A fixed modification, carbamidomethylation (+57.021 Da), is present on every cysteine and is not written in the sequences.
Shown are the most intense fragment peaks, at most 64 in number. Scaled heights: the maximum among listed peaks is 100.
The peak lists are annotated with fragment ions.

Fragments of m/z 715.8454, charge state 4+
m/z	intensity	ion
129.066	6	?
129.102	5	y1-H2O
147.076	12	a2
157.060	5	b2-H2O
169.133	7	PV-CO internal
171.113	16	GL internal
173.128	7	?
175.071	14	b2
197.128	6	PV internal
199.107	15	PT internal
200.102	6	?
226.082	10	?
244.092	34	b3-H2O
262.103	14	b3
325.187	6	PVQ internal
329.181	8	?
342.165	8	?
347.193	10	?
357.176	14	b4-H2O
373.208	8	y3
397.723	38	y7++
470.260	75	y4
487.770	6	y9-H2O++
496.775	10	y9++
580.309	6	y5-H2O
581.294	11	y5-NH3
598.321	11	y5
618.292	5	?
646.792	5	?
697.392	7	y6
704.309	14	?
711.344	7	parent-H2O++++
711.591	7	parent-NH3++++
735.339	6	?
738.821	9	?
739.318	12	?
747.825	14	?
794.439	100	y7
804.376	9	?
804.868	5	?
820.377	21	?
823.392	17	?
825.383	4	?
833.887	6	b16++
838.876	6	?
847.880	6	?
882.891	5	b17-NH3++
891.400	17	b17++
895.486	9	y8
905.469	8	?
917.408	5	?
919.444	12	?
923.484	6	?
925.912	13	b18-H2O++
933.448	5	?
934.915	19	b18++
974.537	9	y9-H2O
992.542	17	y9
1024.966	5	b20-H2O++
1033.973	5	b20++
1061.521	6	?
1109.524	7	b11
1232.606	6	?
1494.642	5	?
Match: SSSLPSHNGLEKEDGQDSPTPVQPPEK
Posterior probability: 0.90
Calculated monoisotopic mass: 2859.3523 Da; Intensity explained: 69%; Source protein: Beta-taxilin (TXLNB, Q8N3L3); Protein's organism: Homo sapiens; Order not fixed by the main ion series: L4-E11, K12-Q16, P25-K27

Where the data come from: Derived from Homo sapiens. Fragmentation technique: HCD.